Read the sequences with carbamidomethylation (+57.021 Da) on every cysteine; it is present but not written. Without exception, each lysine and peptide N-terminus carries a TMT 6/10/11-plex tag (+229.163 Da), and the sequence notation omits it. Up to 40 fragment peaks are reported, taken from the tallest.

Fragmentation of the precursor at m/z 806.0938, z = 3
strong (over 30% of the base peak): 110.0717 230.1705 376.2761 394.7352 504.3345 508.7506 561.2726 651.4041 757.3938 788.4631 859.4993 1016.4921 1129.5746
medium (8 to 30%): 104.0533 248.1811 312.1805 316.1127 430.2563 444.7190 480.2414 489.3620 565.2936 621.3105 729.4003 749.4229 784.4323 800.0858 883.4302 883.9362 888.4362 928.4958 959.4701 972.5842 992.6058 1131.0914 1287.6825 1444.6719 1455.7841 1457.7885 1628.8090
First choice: ESDPVMAGIGEEIAHFQK (99%)
Mods: only the fixed ones | Elemental formula: C101[13C]8H172N24[15N]2O33S | Theoretical neutral mass: 2415.2510 Da | Error: +3.5 ppm | Intensity explained: 81% | Bonds covered: 12 of 17 | Protein match: Nucleoporin 214 (Nup214, D4ACK1) | Position in protein: 694-711 | Protein's organism: Rattus norvegicus | Neutral mass: 2415.260 Da | Order taken from the database: E1-D3, P4-V5, G10-E12
Interpreted peaks: b3 = 561.2726; y3 = 651.4041; y4 = 788.4631; y5 = 859.4993; y1 = 376.2761; y2 = 504.3345; b8 = 1016.4921; y4++ = 394.7352; b5 = 757.3938; whole tag = 230.1705; Imm-H = 110.0717; b9 = 1129.5746; b6 = 888.4362; y9 = 1287.6825; b7 = 959.4701; y15++ = 928.4958; y5++ = 430.2563; y11 = 1457.7885; y6 = 972.5842; b14 = 1628.8090; Imm-M = 104.0533; b12 = 1444.6719; b15++ 13C = 883.9362; internal GEE = 316.1127; y11++ = 729.4003; b15++ = 883.4302; prec-H2O+++ = 800.0858

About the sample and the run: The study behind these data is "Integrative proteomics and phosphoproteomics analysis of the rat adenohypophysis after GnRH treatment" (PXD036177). The sample derives from Rattus norvegicus. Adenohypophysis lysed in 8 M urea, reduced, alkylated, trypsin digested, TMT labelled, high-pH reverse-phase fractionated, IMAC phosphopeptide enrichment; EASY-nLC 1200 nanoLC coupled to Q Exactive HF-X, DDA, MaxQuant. Recorded for this sample: material: adenohypophysis; multiplexed conditions: negative control and GnRH (gonadorelin) treated. Protease: trypsin. Which fragmentation method? HCD.